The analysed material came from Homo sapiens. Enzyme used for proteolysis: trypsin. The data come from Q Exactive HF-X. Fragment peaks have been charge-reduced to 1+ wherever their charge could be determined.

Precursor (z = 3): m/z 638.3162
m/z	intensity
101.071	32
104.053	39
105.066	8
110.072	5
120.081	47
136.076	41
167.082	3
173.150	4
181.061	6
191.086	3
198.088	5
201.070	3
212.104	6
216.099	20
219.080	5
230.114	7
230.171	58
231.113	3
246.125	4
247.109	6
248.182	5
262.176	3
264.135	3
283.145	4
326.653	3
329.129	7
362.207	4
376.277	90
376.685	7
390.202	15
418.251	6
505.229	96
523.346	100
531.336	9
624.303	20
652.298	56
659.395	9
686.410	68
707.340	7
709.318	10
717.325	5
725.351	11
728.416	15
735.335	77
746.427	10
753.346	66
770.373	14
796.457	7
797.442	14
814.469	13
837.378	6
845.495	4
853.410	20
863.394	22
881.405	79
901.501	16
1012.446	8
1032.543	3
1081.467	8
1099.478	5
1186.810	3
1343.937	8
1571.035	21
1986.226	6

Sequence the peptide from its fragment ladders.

Precursor neutral mass is 1911.927 Da (m/z 638.3162, charge state 3+).

Here is the y series, read from the C-terminus and starting from water plus a proton (19.018):
y1 376.277: +357.259 = K(+229.16)
y2 523.346: +147.069 = F
y3 686.410: +163.064 = Y
y4 814.469: +128.059 = Q
y5 901.501: +87.032 = S
y6 1032.543: +131.042 = M
Delta mass, final y ion to intact peptide (MH+): 880.39 = an unassigned stretch

Beginning at a proton (1.007), read the b ions from the N-terminus:
b1 390.202: +389.195 = C(+57.02) with the terminal +229.16
b2 505.229: +115.027 = D
b3 652.298: +147.069 = F
b4 753.346: +101.048 = T
b5 881.405: +128.059 = Q
b6 1012.446: +131.041 = M
b7 1099.478: +87.032 = S

We match the spectrum to [TMT6plex]-C[Carbamidomethyl]DFTQMSQYFK[TMT6plex], calculated mass 1911.926 Da.

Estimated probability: 99%
Peak identities: 101.071 = Imm-Q | 104.053 = Imm-M | 120.081 = Imm-F | 136.076 = Imm-Y | 191.086 = internal MS-CO | 198.088 = internal SQ-H2O | 201.070 = internal MS-H2O | 212.104 = internal TQ-H2O | 216.099 = internal SQ | 219.080 = internal MS | 230.114 = internal TQ | 230.171 = cleaved tag | 262.176 = y2 2+ | 362.207 = a1 | 376.277 = y1 | 390.202 = b1 | 505.229 = b2 | 523.346 = y2 | 624.303 = a3 | 652.298 = b3 | 686.410 = y3 | 725.351 = a4 | 735.335 = b4-H2O | 753.346 = b4 | 796.457 = y4-H2O | 797.442 = y4-NH3 | 814.469 = y4 | 853.410 = a5 | 863.394 = b5-H2O | 881.405 = b5 | 901.501 = y5 | 1012.446 = b6 | 1032.543 = y6 | 1081.467 = b7-H2O | 1099.478 = b7